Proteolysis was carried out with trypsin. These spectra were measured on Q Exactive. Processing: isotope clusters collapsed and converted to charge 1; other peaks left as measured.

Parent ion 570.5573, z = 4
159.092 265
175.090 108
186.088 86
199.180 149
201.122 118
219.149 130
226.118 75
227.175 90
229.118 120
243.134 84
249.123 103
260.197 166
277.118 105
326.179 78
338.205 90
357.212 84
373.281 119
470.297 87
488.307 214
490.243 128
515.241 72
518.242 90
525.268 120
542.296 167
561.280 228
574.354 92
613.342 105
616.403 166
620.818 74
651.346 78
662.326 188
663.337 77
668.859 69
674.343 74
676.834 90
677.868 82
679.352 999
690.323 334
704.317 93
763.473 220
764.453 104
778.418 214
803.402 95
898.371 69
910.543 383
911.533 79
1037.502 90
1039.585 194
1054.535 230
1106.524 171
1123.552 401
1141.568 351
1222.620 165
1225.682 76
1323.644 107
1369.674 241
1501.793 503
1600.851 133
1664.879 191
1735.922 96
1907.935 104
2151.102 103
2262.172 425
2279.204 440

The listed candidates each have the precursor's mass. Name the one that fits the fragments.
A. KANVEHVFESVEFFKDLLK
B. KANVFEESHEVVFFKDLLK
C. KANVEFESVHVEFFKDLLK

Pick A, KANVEHVFESVEFFKDLLK.

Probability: 99%
Peaks accounted for:
- AN internal, 186.088
- LL-CO internal, 199.180
- VE-CO internal, 201.122
- LL internal, 227.175
- VE internal, 229.118
- FE-CO internal, 249.123
- y2+, 260.197
- FE internal, 277.118
- KDL internal, 357.212
- y3+, 373.281
- y4-H2O+, 470.297
- y4+, 488.307
- b5-NH3+, 525.268
- b5+, 542.296
- y10++, 613.342
- y5+, 616.403
- b11++, 620.818
- b6-NH3+, 662.326
- y11-H2O++, 668.859
- b12-NH3++, 676.834
- y11++, 677.868
- b6+, 679.352
- y6+, 763.473
- b7+, 778.418
- y7+, 910.543
- b9-NH3+, 1037.502
- y8+, 1039.585
- b9+, 1054.535
- b10-H2O+, 1123.552
- b10+, 1141.568
- b11-H2O+, 1222.620
- y10+, 1225.682
- b12+, 1369.674
- y12+, 1501.793
- y13+, 1600.851
- y18+, 2151.102
- prec+, 2279.204